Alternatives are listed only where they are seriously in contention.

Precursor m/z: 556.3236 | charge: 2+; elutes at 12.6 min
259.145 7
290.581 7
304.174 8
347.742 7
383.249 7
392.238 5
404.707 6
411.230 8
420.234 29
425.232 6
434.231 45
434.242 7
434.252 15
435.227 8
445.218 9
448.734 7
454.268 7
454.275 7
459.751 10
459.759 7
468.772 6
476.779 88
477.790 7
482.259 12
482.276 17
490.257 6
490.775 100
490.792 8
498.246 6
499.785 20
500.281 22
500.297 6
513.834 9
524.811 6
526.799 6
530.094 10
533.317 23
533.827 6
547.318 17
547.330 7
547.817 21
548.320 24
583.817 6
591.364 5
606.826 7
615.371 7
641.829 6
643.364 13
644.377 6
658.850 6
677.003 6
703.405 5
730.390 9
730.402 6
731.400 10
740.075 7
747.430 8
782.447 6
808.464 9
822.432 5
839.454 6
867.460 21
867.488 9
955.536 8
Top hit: RFPNKSHLI, probability 99%
Modifications: none
Calculated monoisotopic mass: 1110.6298 Da
Intensity explained: 37%
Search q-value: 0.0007
Observed mass: 1110.633 Da
Residues whose order the peaks leave open: P3-K5
Marked peaks:
259.145 7 unassigned
290.581 7 unassigned
304.174 8 b2+
347.742 7 unassigned
383.249 7 unassigned
392.238 5 unassigned
404.707 6 unassigned
411.230 8 unassigned
420.234 29 unassigned
425.232 6 b7-H2O++
434.231 45 b7++
434.242 7 unassigned
434.252 15 unassigned
435.227 8 unassigned
445.218 9 unassigned
448.734 7 unassigned
454.268 7 unassigned
454.275 7 unassigned
459.751 10 unassigned
459.759 7 unassigned
468.772 6 unassigned
476.779 88 unassigned
477.790 7 unassigned
482.259 12 b8-NH3++
482.276 17 unassigned
490.257 6 unassigned
490.775 100 b8++
490.792 8 unassigned
498.246 6 b4-NH3+
499.785 20 unassigned
500.281 22 unassigned
500.297 6 unassigned
513.834 9 unassigned
524.811 6 unassigned
526.799 6 unassigned
530.094 10 unassigned
533.317 23 unassigned
533.827 6 unassigned
547.318 17 p-H2O++
547.330 7 unassigned
547.817 21 p-NH3++
548.320 24 p-NH3++ M+1
583.817 6 unassigned
591.364 5 unassigned
606.826 7 unassigned
615.371 7 a5+
641.829 6 unassigned
643.364 13 b5+
644.377 6 unassigned
658.850 6 unassigned
677.003 6 unassigned
703.405 5 unassigned
730.390 9 unassigned
730.402 6 b6+
731.400 10 unassigned
740.075 7 unassigned
747.430 8 unassigned
782.447 6 unassigned
808.464 9 y7+
822.432 5 unassigned
839.454 6 unassigned
867.460 21 b7+
867.488 9 unassigned
955.536 8 y8+

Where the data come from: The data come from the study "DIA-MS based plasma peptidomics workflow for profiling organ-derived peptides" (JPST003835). The biological source of the sample is Mus musculus. Enzyme field: none; sample not digested. Data acquired on timsTOF HT.